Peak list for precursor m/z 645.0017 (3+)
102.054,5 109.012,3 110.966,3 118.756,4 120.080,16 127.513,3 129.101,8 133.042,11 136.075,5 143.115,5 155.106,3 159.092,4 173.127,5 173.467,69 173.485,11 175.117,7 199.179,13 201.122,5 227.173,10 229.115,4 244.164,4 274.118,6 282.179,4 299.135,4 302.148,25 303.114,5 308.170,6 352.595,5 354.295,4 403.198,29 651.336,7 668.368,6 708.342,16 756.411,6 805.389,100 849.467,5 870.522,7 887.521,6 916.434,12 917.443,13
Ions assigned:
m/z 175.117: y1
m/z 708.342: y7
m/z 805.389: y8
m/z 403.198: y8²⁺
m/z 227.173: b2
m/z 756.411: b7
m/z 916.434: b8
m/z 199.179: a2
m/z 274.118: internal-IC(+57.02)
m/z 299.135: internal-PGSG
m/z 102.054: imm(E)
m/z 120.080: imm(F)
m/z 133.042: imm(C(cam))
m/z 917.443: b8 isotope
Shortlist:
  LLEETGIC(+57.02)LVPGSGFGQR, 90%
Modified residues: carbamidomethylation on C8
Molecular formula: C84H137N23O27S
Calculated mass: 1931.9775 Da
Precursor error: +3.0 ppm
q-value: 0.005
Neutral mass: 1931.983 Da
Order not fixed by the main ion series: E3-I7, L9-V10, G12-Q17

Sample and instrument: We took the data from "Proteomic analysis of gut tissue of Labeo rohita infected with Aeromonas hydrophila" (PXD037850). Source species: Labeo rohita. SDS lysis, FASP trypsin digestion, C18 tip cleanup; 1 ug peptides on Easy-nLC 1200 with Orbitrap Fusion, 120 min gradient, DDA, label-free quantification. The sample: material: intestine tissue; treatment: vehicle (PBS injection); time: 48 hours post infection. Proteins were proteolysed with trypsin. Measured on Orbitrap Fusion (HCD).